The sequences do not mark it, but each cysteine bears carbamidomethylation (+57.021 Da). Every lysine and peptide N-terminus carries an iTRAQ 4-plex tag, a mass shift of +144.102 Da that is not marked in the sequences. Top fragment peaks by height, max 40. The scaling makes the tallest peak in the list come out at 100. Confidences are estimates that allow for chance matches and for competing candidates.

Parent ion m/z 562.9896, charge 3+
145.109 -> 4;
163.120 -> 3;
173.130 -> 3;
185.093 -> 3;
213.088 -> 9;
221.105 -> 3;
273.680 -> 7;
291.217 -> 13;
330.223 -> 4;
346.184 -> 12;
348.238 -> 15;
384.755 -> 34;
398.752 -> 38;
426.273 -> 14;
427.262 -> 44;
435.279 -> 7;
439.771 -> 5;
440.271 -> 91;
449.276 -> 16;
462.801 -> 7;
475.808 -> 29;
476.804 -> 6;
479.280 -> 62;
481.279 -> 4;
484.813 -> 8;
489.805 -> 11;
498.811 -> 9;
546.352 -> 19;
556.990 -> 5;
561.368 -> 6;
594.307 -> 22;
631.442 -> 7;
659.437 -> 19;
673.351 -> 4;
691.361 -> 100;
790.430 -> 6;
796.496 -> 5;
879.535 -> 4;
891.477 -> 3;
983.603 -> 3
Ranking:
  KEIHTVPDMGK (99%)
Chemical formula: C66[13C]9H127N18[15N]3O20S
Theoretical neutral mass: 1685.9500 Da
Cleavages seen: 9 of 10
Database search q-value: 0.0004
Protein match: Serine/threonine-protein phosphatase 2A activator (PTPA, Q15257)
Position in protein: 28-38
Species: Homo sapiens
Peak assignments:
145.11  tag ion
185.09  internal PD-CO
213.09  internal PD
273.68  b2^2+
291.22  y1
330.22  b3^2+
346.18  y5^2+
348.24  y2
398.75  b4^2+
440.27  b5-H2O^2+
449.28  b5^2+
479.28  y3
489.81  b6-H2O^2+
498.81  b6^2+
546.35  b2
556.99  parent-H2O^3+
594.31  y4
631.44  a3
659.44  b3
673.35  y5-H2O
691.36  y5
790.43  y6
796.50  b4
879.54  b5-H2O
891.48  y7

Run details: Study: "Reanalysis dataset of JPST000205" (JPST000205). The sample analysed here came from Homo sapiens. Sample conditions: strain: HCT116; material: cells; health: colorectal cancer; itraq mix: metastatic clone (116, 117) vs non-metastatic parent clone (114, 115). Peptides were produced with trypsin as the protease. For these measurements the instrument was LTQ Orbitrap Velos.